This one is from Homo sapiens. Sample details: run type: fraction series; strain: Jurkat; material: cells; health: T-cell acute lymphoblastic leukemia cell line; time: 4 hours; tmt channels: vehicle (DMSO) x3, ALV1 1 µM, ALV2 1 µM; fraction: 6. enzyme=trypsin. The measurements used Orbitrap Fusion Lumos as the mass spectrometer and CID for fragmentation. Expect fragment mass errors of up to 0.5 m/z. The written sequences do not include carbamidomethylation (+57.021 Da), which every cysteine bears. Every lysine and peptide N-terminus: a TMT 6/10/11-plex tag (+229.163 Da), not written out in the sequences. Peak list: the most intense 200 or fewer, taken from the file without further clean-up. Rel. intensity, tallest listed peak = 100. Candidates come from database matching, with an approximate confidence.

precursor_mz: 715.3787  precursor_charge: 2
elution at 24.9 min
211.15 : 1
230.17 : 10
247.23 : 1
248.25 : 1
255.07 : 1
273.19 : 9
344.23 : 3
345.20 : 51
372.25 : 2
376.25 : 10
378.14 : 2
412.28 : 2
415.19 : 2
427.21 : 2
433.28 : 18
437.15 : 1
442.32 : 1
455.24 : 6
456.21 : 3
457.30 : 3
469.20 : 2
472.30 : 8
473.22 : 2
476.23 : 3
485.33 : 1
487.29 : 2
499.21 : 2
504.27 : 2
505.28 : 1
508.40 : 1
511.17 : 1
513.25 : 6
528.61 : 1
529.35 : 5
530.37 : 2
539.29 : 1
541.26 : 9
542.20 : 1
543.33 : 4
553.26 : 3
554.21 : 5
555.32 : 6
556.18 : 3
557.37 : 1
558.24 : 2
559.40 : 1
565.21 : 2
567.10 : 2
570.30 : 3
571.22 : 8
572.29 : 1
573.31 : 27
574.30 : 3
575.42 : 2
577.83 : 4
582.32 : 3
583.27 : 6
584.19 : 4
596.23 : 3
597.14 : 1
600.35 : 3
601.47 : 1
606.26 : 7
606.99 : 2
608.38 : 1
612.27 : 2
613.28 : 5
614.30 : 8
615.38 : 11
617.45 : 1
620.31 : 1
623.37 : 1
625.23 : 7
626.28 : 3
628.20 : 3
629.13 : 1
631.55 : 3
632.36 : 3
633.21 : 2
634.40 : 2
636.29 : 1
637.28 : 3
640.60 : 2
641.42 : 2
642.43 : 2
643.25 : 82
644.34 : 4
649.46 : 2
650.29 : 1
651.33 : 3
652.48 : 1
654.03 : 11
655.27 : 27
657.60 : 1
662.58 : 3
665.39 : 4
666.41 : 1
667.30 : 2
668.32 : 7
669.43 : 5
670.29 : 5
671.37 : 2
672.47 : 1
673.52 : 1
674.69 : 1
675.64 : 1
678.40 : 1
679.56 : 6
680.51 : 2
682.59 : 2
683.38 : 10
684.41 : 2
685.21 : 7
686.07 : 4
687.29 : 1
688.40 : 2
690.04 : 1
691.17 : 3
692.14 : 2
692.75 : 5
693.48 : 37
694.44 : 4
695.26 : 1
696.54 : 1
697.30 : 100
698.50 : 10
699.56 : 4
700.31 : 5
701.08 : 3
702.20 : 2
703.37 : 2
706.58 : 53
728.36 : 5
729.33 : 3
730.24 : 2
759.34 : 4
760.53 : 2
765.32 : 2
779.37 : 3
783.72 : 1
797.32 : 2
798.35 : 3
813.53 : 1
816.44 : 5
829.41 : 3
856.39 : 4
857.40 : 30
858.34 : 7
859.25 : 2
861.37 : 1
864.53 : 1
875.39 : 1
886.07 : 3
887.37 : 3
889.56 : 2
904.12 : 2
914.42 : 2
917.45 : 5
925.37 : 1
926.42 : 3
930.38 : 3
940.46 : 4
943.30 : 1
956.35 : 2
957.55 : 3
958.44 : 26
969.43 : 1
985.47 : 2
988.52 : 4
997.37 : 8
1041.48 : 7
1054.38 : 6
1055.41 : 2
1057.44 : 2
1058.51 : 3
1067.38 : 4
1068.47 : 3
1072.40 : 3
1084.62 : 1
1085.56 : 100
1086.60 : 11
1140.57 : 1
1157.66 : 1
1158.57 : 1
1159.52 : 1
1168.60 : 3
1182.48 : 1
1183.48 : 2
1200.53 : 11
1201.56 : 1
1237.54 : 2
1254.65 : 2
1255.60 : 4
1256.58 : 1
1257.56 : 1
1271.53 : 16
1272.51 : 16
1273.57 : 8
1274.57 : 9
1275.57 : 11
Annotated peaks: 472.30 is y4; 573.31 is y5; 816.44 is y7; 917.45 is y8; 988.52 is y9; 1085.56 is y10; 345.20 is b1; 513.25 is b3; 614.30 is b4; 728.36 is b5; 857.40 is b6; 958.44 is b7; 1168.60 is b9; 1255.60 is b10; 455.24 is y4-NH3; 555.32 is y5-H2O; 798.35 is y7-H2O; 596.23 is b4-H2O; 940.46 is b7-H2O; 706.58 is precursor-H2O^2+; 456.21 is y4-NH3 iso1; 473.22 is y4 iso1; 574.30 is y5 iso1; 597.14 is b4-H2O iso1; 858.34 is b6 iso1; 1086.60 is y10 iso1; 1256.58 is b10 iso1
Call: DPATNETPLSR (prob. 99%)
Error: +1.2 ppm; Bond coverage: 9 of 10; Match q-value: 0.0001; From protein: Armadillo repeat-containing protein 5 (ARMC5, Q96C12); Taxon: Homo sapiens